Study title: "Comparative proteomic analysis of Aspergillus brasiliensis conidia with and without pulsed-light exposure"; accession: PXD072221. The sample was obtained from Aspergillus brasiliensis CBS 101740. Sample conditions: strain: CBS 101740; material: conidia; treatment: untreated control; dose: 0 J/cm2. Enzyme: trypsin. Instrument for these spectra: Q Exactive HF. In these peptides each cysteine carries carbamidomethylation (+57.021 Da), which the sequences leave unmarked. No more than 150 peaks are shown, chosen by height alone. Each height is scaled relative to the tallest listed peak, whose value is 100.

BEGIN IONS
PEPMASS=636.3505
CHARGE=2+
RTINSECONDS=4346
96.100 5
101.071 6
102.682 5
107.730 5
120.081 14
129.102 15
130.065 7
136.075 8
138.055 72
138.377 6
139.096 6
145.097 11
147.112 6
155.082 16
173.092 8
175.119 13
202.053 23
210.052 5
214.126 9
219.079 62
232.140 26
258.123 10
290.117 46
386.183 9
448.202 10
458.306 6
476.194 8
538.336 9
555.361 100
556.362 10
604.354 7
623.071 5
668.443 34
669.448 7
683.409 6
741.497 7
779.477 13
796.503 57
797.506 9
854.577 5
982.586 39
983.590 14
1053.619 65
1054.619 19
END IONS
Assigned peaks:
y1 175.12
y2 232.14
y4 458.31
y5 555.36
y6 668.44
y7 796.50
y8 982.59
y9 1053.62
b2 219.08
b3 290.12
b4 476.19
y5-17 538.34
y7-17 779.48
b2-64 155.08
a4 448.20
precursor-64^2+ 604.35
int AW 258.12
int AWQ 386.18
imm(Q) 101.07
y5 iso1 556.36
y6 iso1 669.45
y7 iso1 797.51
y8 iso1 983.59
y9 iso1 1054.62
Candidate: AM[Oxidation]AWQIPLIGR
Certainty: near certain, 99%
Next best: none close
Molecular formula: C58H94N16O14S | Explained intensity: 72% | Cleavages seen: 8 of 10 | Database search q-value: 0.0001 | Protein: Fatty acid synthase subunit beta (ASPBRDRAFT_194025, A0A1L9UV02) | Location: 669-679 | Order not fixed by the main ion series: A1-M2